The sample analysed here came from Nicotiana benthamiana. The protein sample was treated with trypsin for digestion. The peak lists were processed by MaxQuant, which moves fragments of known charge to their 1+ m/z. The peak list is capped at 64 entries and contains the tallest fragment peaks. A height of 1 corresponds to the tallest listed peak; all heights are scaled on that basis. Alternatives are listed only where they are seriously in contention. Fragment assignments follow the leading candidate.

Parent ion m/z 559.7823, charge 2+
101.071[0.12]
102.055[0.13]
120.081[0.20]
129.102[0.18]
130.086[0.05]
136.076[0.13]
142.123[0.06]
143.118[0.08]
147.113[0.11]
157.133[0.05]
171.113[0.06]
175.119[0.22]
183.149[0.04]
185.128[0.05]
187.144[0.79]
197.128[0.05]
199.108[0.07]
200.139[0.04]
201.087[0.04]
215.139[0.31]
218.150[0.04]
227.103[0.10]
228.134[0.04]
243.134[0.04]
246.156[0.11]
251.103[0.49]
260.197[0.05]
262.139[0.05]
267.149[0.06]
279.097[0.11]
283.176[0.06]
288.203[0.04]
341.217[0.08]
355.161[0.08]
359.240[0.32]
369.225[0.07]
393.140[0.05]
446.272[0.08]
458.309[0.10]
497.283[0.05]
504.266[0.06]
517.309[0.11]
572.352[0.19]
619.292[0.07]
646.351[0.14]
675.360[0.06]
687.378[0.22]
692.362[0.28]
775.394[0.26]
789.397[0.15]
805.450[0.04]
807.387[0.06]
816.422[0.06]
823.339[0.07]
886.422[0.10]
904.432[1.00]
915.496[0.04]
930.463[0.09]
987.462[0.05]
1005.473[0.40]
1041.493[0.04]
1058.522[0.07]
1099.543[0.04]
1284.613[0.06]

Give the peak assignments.
175.12 y1, 288.20 y2, 359.24 y3, 446.27 y4, 517.31 y5, 646.35 y6, 775.39 y7, 904.43 y8, 215.14 b2, 886.42 y8-H2O, 197.13 b2-H2O, 187.14 a2, 157.13 internal-AL-CO, 185.13 internal-AL, 201.09 internal-EA, 243.13 internal-LE, 102.06 Imm-E

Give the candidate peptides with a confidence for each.
TLEEEASALR
Probability: 0.90

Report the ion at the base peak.
It is y8 at m/z 904.432: the last 8 residues (EEEASALR), charge 1+.

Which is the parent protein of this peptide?
Endoplasmic reticulum transmembrane protein (LOC104228393, A0A1U7WKR3, Nicotiana sylvestris), residues 73 to 82; the same sequence is also encoded elsewhere (other genes: 2).

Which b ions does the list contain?
b2.